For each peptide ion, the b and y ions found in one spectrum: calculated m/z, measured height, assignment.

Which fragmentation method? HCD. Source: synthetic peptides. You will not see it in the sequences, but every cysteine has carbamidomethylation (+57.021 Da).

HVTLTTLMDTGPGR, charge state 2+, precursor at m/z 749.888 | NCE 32
mass=1262.6409, height=100 (y12)
mass=237.1346, height=93 (b2)
mass=487.2623, height=41 (y5)
mass=1048.5092, height=26 (y10)
mass=1161.5933, height=17 (y11)
mass=947.4615, height=16 (y9)
mass=1361.7094, height=15 (y13)
mass=338.1823, height=11 (b3)
mass=733.3298, height=9 (y7)
mass=846.4138, height=9 (y8)
mass=602.2892, height=7 (y6)
mass=451.2664, height=5 (b4)
mass=386.2146, height=5 (y4)
mass=552.3140, height=3 (b5)
mass=1012.5132, height=3 (b9)
mass=175.1190, height=2 (y1)
mass=329.1932, height=2 (y3)
mass=766.4457, height=2 (b7)
mass=653.3617, height=1 (b6)
mass=897.4863, height=1 (b8)
mass=1170.5823, height=1 (b11)

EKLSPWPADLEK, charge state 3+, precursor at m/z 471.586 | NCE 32
mass=672.3563, height=100 (y6)
mass=336.6818, height=32 (y6++)
mass=575.3035, height=20 (y5)
mass=504.2664, height=15 (y4)
mass=147.1128, height=12 (y1)
mass=389.2395, height=10 (y3)
mass=258.1448, height=7 (b2)
mass=555.3137, height=7 (b5)
mass=276.1554, height=6 (y2)
mass=458.2609, height=5 (b4)
mass=741.3930, height=3 (b6)
mass=371.2289, height=2 (b3)
mass=858.4356, height=1 (y7)

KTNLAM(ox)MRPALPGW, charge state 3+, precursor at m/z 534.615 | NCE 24
mass=622.3361, height=100 (b11++)
mass=359.1714, height=41 (y3)
mass=699.3732, height=35 (b13++)
mass=205.0972, height=12 (y1)
mass=262.1186, height=5 (y2)
mass=565.7941, height=5 (b10++)
mass=670.8625, height=4 (b12++)
mass=481.7491, height=1 (b8++)
mass=472.2554, height=1 (y4)
mass=457.2769, height=1 (b4)
mass=528.3140, height=1 (b5)
mass=230.1499, height=1 (b2)
mass=640.3453, height=1 (y6)
mass=530.2755, height=1 (b9++)
mass=675.3494, height=1 (b6)
mass=344.1928, height=1 (b3)
mass=264.6606, height=1 (b5++)
mass=927.4869, height=1 (y8)
mass=962.4910, height=1 (b8)
mass=1130.5809, height=1 (b10)
mass=806.3899, height=1 (b7)

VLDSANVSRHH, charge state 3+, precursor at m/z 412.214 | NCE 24
mass=511.7418, height=100 (y9++)
mass=568.2838, height=43 (y10++)
mass=454.2283, height=15 (y8++)
mass=156.0768, height=11 (y1)
mass=213.1598, height=10 (b2)
mass=536.2688, height=6 (y4)
mass=410.7123, height=4 (y7++)
mass=749.3801, height=2 (y6)
mass=375.1937, height=2 (y6++)
mass=635.3372, height=2 (y5)
mass=328.1867, height=1 (b3)
mass=293.1357, height=1 (y2)
mass=449.2368, height=1 (y3)
mass=820.4172, height=1 (y7)
mass=907.4493, height=1 (y8)
mass=600.2988, height=1 (b6)
mass=540.2833, height=1 (b10++)
mass=318.1722, height=1 (y5++)
mass=1022.4763, height=1 (y9)
mass=942.5003, height=1 (b9)
mass=268.6380, height=1 (y4++)
mass=415.2187, height=1 (b4)

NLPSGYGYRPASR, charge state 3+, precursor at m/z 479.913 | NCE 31
mass=605.8018, height=100 (y11++)
mass=557.2755, height=24 (y10++)
mass=513.7594, height=8 (y9++)
mass=228.1343, height=4 (b2)
mass=430.2408, height=3 (y4)
mass=175.1190, height=2 (y1)
mass=403.7170, height=1 (y7++)
mass=485.2487, height=1 (y8++)
mass=662.3439, height=1 (y12++)
mass=1008.4897, height=1 (b9)
mass=325.1870, height=1 (b3)

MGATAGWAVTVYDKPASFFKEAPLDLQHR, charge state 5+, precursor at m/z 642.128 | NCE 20
mass=788.0779, height=100 (y20+++)
mass=721.3725, height=72 (y18+++)
mass=925.8133, height=66 (y24+++)
mass=844.7797, height=65 (y22+++)
mass=821.1006, height=54 (y21+++)
mass=189.0692, height=52 (b2)
mass=260.1064, height=50 (b3)
mass=754.3953, height=48 (y19+++)
mass=949.4923, height=40 (y25+++)
mass=878.4625, height=32 (y15++)
mass=878.4843, height=32 (y7)
mass=432.1911, height=23 (b5)
mass=746.3290, height=23 (b8)
mass=361.1540, height=19 (b4)
mass=906.8062, height=19 (y23+++)
mass=885.4368, height=15 (b25+++)
mass=440.2365, height=15 (y3)
mass=628.6757, height=14 (y16+++)
mass=277.1639, height=12 (y4++)
mass=750.9016, height=11 (y12++)
mass=668.3475, height=11 (y5)
mass=983.1749, height=10 (y26+++)
mass=312.1779, height=7 (y2)

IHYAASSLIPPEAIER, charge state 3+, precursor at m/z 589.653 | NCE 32
mass=406.2191, height=100 (y7++)
mass=811.4308, height=97 (y7)
mass=714.3781, height=42 (y6)
mass=357.6927, height=24 (y6++)
mass=843.4359, height=22 (b8)
mass=730.3519, height=12 (b7)
mass=556.2878, height=9 (b5)
mass=956.5200, height=8 (b9)
mass=414.2136, height=7 (b3)
mass=617.3253, height=6 (y5)
mass=488.2827, height=6 (y4)
mass=643.3198, height=6 (b6)
mass=251.1503, height=5 (b2)
mass=175.1190, height=5 (y1)
mass=485.2507, height=4 (b4)
mass=924.5149, height=2 (y8)

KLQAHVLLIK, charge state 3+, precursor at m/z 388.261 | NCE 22
mass=517.8397, height=100 (y9++)
mass=452.2924, height=77 (b8++)
mass=486.3650, height=53 (y4)
mass=147.1128, height=48 (y1)
mass=289.6741, height=41 (b5++)
mass=395.7503, height=38 (b7++)
mass=585.4334, height=36 (y5)
mass=578.3409, height=31 (b5)
mass=339.2083, height=21 (b6++)
mass=461.2976, height=18 (y8++)
mass=373.2809, height=17 (y3)
mass=260.1969, height=16 (y2)
mass=903.5775, height=12 (b8)
mass=508.8344, height=11 (b9++)
mass=793.5294, height=11 (y7)
mass=397.2683, height=8 (y7++)
mass=293.2203, height=7 (y5++)
mass=361.7498, height=6 (y6++)
mass=790.4934, height=6 (b7)
mass=441.2820, height=6 (b4)
mass=677.4093, height=5 (b6)
mass=242.1863, height=5 (b2)
mass=722.4923, height=4 (y6)
mass=370.2449, height=2 (b3)

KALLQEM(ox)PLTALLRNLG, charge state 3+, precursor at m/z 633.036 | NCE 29
mass=857.5203, height=100 (y8)
mass=830.4440, height=63 (b7)
mass=415.7257, height=51 (b7++)
mass=756.4727, height=47 (y7)
mass=572.3515, height=38 (y5)
mass=685.4355, height=35 (y6)
mass=683.4086, height=20 (b6)
mass=571.3179, height=19 (b10++)
mass=854.9926, height=18 (b15++)
mass=426.3075, height=16 (b4)
mass=459.2674, height=14 (y4)
mass=1067.6571, height=12 (y10)
mass=534.3322, height=11 (y10++)
mass=464.2520, height=10 (b8++)
mass=554.3661, height=9 (b5)
mass=313.2234, height=7 (b3)
mass=342.2080, height=6 (b6++)
mass=1040.5809, height=5 (b9)
mass=520.7941, height=5 (b9++)
mass=606.8365, height=5 (b11++)
mass=797.9711, height=5 (b14++)
mass=970.6044, height=5 (y9)
mass=200.1394, height=4 (b2)
mass=343.2214, height=3 (y6++)
mass=1212.6656, height=3 (b11)
mass=189.1234, height=3 (y2)
mass=663.3785, height=2 (b12++)
mass=277.6867, height=2 (b5++)
mass=429.2638, height=2 (y8++)
mass=1141.6285, height=2 (b10)
mass=607.8499, height=1 (y11++)
mass=378.7400, height=1 (y7++)
mass=927.4968, height=1 (b8)
mass=303.1663, height=1 (y3)
mass=736.4005, height=1 (y13++)

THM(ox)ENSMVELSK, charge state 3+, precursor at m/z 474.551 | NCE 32
mass=575.3399, height=100 (y5)
mass=476.2715, height=59 (y4)
mass=234.1448, height=57 (y2)
mass=347.2289, height=46 (y3)
mass=716.2668, height=35 (b6)
mass=147.1128, height=29 (y1)
mass=239.1139, height=22 (b2)
mass=706.3804, height=21 (y6)
mass=358.6371, height=19 (b6++)
mass=515.1918, height=18 (b4)
mass=386.1493, height=14 (b3)
mass=629.2348, height=12 (b5)
mass=793.4124, height=7 (y7)
mass=847.3073, height=6 (b7)
mass=315.1210, height=5 (b5++)
mass=288.1736, height=5 (y5++)
mass=353.6938, height=2 (y6++)
mass=258.0996, height=1 (b4++)